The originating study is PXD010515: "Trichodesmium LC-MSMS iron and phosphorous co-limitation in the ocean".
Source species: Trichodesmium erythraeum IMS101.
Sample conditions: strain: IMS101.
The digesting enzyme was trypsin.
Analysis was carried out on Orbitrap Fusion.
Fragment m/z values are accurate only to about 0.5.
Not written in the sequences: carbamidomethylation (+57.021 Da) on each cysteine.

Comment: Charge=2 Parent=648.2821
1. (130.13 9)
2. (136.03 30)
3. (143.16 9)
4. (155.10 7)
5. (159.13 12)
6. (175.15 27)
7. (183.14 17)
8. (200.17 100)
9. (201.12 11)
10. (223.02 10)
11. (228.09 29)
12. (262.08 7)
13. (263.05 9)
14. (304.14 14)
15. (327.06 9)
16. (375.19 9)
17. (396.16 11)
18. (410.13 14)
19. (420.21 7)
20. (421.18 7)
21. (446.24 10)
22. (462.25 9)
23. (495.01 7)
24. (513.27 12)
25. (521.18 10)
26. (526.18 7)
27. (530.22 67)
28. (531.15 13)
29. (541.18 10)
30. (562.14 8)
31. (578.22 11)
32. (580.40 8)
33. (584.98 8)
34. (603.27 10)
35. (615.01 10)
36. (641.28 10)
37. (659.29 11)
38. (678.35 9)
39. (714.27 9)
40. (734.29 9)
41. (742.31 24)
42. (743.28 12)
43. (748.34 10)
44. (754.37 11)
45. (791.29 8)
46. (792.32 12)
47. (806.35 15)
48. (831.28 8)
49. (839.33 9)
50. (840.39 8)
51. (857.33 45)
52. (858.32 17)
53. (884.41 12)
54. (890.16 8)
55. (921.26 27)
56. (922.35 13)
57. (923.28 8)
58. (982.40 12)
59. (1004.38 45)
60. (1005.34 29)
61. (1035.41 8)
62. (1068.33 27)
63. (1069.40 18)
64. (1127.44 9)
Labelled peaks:
a2	200.17
y4	530.22
b2	228.09
y8	1068.33
y7	921.26
y1	175.15
y8 isotope	1069.40
y6	806.35
y2	304.14
y7 isotope	922.35
y4 isotope	531.15
y5	659.29
b6-H2O	748.34
y5-H2O	641.28
b3	375.19
a4	462.25
Peptide: NLFDM[Oxidation]EPEER (very high, 99%)
Formula: C54H82N14O21S
Calculated mass: 1294.5500 Da
Intensity explained: 40%
Neutral mass: 1294.550 Da